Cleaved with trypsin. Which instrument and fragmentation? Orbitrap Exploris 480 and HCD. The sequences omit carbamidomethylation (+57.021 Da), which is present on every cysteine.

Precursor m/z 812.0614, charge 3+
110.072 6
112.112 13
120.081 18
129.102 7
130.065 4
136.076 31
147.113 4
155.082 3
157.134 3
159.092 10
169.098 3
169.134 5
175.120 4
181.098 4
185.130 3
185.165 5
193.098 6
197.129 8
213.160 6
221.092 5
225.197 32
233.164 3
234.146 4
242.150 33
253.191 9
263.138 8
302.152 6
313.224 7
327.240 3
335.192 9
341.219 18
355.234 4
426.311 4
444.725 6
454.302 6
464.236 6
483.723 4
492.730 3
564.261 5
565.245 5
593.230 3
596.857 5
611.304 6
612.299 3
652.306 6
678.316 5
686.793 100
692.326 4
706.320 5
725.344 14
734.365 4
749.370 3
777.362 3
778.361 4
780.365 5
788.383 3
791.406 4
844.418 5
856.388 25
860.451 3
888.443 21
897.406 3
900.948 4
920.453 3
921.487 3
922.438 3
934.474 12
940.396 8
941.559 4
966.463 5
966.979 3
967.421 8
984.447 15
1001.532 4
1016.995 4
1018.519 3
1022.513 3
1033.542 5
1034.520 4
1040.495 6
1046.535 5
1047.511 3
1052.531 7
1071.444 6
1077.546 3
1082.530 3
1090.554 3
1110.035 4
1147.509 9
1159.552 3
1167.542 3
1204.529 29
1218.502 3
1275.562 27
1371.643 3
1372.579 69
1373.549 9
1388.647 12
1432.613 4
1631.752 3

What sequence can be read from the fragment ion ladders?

Precursor m/z = 812.0614, charge = 3+, neutral mass = 2433.162 Da.

y-ion ladder, read starting at the C-terminus, from H2O plus a proton (19.018):
y1 147.113: +128.095 = K
y2 234.146: +87.033 = S
y3 335.192: +101.046 = T
y4 464.236: +129.044 = E
y5 611.304: +147.068 = F
y6 725.344: +114.040 = N
y7 856.388: +131.044 = M
y8 984.447: +128.059 = Q
y9 1147.509: +163.062 = Y
y10 1204.529: +57.020 = G
y11 1275.562: +71.033 = A
y12 1388.647: +113.085 = L/I
y14 1631.752: +243.105 = a gap (could be D + K, or D + Q, or E + N, or G + W, in either order)
From the last y ion to the intact peptide (MH+): 802.42 = a gap that this step does not resolve

For the b series, read from the N-terminus and start from a proton (1.007):
b? 242.150: +241.143 = a gap (could be L/I + Q, in either order)
b? 341.219: +99.069 = V
b? 454.302: +113.083 = L/I
b? 860.451: +406.149 = a gap that this step does not resolve
b? 1046.535: +186.084 = W

b 454.302 plus y 1631.752 differs from the neutral mass plus two protons by 349.12 = a gap (could be W + Y, in either order)
b 860.451 plus y 1631.752 differs from the neutral mass plus two protons by 57.03 = G

So far the sequence reads [241.143]VL[349.12]GWLAGYQMNFETSK, with masses in place of the unread parts. Any L could be I.

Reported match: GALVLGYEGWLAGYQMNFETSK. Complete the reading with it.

241.143 = GAL (calculated 241.143)
349.12 = GYE (calculated 349.127)
Whole peptide: calculated 2433.167 Da, measured 2433.162.

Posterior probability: 0.99
Peak labels:
120.08: imm(F)
129.10: y1-H2O
136.08: imm(Y)
147.11: y1
234.15: y2
242.15: b3
313.22: a4
335.19: y3
341.22: b4
426.31: a5
454.30: b5
464.24: y4
483.72: y8-H2O^2
492.73: y8^2
611.30: y5
725.34: y6
856.39: y7
860.45: b9
967.42: y8-NH3
984.45: y8
1046.54: b10
1147.51: y9
1204.53: y10
1275.56: y11
1388.65: y12
1631.75: y14